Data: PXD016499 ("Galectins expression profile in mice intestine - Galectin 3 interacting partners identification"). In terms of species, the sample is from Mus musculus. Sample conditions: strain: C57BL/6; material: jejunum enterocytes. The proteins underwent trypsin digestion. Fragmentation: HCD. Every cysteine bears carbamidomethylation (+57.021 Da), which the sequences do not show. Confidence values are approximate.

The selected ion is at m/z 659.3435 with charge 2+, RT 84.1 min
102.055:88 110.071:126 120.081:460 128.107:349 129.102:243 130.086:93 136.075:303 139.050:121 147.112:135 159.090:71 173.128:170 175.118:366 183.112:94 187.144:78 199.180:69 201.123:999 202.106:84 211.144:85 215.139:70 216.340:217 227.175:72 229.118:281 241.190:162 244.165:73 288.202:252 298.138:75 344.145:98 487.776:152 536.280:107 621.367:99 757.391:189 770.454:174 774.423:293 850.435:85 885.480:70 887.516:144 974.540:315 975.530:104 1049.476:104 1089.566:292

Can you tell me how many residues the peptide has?
Length: 11 residues.

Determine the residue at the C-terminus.
Arginine, R.

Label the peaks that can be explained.
201.123 a2; 120.081 immonium F; 175.118 y1; 974.540 y8; 774.423 y6; 1089.566 y9; 229.118 b2; 288.202 y2; 757.391 y6-NH3; 487.776 y8++; 887.516 y7; 110.071 immonium H; 536.280 y9-H2O++; 621.367 y5; 344.145 b3

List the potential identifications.
DLDSLH[Oxidation]SFVLR, probability 90%

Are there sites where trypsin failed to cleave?
None were missed.

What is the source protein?
Thioredoxin domain-containing protein 5 (Txndc5, Q91W90), residues 401 to 411.

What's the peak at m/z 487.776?
m/z 487.776 is y8++: the last 8 residues (SLHSFVLR), charge 2+.

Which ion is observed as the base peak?
Ion: a2. m/z: 201.123. Corresponds to the first 2 residues (DL), charge 1+, minus CO.